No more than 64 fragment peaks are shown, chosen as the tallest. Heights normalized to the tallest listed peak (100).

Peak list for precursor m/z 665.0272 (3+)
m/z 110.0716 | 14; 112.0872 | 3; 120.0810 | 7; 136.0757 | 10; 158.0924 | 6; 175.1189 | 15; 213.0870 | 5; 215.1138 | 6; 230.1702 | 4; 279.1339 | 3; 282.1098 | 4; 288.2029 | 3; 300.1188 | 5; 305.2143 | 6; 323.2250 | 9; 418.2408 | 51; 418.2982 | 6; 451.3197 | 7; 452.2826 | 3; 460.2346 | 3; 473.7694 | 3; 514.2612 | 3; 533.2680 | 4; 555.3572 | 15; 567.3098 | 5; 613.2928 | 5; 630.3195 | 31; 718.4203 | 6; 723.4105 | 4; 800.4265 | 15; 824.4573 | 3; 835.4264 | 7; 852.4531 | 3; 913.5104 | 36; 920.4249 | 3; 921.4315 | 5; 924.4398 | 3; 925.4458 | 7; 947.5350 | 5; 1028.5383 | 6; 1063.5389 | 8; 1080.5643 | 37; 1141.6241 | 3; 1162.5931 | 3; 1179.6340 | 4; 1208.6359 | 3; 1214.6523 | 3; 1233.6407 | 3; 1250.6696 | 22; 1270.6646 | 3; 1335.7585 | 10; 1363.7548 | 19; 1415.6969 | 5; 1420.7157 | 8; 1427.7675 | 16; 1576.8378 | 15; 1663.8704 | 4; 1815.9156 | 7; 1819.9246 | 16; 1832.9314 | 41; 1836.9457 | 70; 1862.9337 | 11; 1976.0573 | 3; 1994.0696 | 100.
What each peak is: 112.09 immonium R-NH3; 120.08 immonium F; 158.09 y1-NH3; 175.12 y1; 213.09 PD internal; 215.11 y2-NH3; 282.11 PDS-H2O internal; 300.12 PDS internal; 305.21 cleaved tag; 418.24 y4; 452.28 b1; 514.26 DREI internal; 533.27 y5; 567.31 b2; 613.29 y6-NH3; 630.32 y6; 723.41 b3; 800.43 y8; 824.46 a4; 835.43 b4-NH3; 852.45 b4; 913.51 y9; 947.54 b5-H2O; 1028.54 y10; 1063.54 b6-NH3; 1080.56 b6; 1141.62 y11; 1233.64 b8-NH3; 1250.67 b8; 1270.66 y12; 1335.76 a9; 1363.75 b9
Peptide: (+304.21)-FDREIDIGIPDSVGR (prob. 0.99)
Formula: C81[13C]7H142N22[15N]2O28; Calculated mass: 1992.0601 Da; Precursor error: -0.2 ppm; Intensity explained: 46%; Source protein: Transitional endoplasmic reticulum ATPase (LOC103049372, A0A9F5J2X7); Species: Python bivittatus; Measured neutral mass: 1992.060 Da; Stretches of unproven order: S12-G14

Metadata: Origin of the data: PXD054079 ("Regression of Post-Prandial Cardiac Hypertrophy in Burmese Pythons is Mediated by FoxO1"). The origin of the sample is Python bivittatus. The sample: material: heart ventricle tissue; mixed: pooled feeding timepoints (TMT multiplex). Protein cleavage by trypsin. Data were collected on Q Exactive HF-X. Peaks come from MaxQuant's processed lists, in which most multiply charged fragments are given as 1+.